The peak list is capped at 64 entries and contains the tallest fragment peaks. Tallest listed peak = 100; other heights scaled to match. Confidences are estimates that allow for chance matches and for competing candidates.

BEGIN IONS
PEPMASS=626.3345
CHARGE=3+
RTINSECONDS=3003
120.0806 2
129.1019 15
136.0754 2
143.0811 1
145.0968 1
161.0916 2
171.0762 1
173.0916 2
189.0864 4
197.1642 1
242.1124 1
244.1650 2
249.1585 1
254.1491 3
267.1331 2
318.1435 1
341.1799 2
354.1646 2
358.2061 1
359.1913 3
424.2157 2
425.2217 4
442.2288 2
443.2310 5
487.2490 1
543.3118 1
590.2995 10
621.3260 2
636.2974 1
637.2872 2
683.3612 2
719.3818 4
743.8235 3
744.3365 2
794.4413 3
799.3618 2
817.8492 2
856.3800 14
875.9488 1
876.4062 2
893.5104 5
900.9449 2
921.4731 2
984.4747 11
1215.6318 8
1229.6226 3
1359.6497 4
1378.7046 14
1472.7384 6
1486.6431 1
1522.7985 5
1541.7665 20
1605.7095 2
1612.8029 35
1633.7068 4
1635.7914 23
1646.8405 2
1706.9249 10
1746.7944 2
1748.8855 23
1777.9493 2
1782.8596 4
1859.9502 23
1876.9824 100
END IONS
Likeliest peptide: KLYIEFVKGYYDNPK, 99%
Modified residues: none; Theoretical neutral mass: 1875.9771 Da; Share of listed intensity explained: 50%; Bond coverage: 11 of 14; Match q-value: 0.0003; Order not fixed by the main ion series: E5-F6, Y11-D12, P14-K15
Peak assignments:
120.0806,immonium F
129.1019,y1-H2O+
136.0754,immonium Y
244.1650,y2+
341.1799,y3-NH3+
358.2061,y3+
636.2974,y5+
794.4413,b6+
799.3618,y6+
856.3800,y7+
893.5104,b7+
984.4747,y8+
1359.6497,y11+
1472.7384,y12+
1635.7914,y13+
1748.8855,y14+
1876.9824,precursor+

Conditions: Species of origin: Bos taurus. Peptides analyzed as is, no protease digest.